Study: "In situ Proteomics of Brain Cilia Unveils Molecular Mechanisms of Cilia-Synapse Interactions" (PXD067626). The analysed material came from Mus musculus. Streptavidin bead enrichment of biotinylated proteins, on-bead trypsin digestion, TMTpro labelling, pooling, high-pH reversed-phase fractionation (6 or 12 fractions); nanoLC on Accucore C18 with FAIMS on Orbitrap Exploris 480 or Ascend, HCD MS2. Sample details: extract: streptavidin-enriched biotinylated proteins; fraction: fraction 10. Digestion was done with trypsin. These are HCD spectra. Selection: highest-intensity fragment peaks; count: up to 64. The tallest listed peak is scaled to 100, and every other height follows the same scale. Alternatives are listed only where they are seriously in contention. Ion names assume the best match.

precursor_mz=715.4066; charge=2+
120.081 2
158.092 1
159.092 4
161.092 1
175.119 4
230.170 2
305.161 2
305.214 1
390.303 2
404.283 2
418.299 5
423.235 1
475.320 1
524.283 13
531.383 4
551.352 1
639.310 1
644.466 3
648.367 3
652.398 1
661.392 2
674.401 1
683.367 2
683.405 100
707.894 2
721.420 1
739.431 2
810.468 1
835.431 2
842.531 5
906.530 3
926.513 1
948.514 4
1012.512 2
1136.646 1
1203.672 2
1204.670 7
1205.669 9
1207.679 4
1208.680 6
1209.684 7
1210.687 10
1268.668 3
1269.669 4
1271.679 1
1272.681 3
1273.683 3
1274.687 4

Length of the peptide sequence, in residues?
Residues: 9.

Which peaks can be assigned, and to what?
120.081 imm. F | 158.092 y1-NH3 | 175.119 y1 | 305.161 y2-NH3 | 305.214 whole tag | 390.303 a1 | 418.299 b1 | 423.235 y3 | 524.283 y4 | 531.383 b2 | 639.310 y5 | 644.466 b3 | 683.405 precursor-CH4SO++ | 835.431 y7-CH4SO | 842.531 b5-CH4SO | 906.530 b5 | 948.514 y8-CH4SO | 1012.512 y8

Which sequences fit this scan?
(tmtpro)-LLLM(ox)DTTFR
Posterior probability: 99%

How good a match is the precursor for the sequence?
The calculated m/z is 715.4058, so the error is +1.1 ppm.

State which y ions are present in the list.
y1, y3, y4, y5 and y8.

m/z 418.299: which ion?
That peak, m/z 418.299, is b1: the first residue (L), charge 1+.

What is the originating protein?
Pyruvate carboxylase, mitochondrial (Pc, Q05920), residues 563 to 571; it is shared, with other genes numbering 1.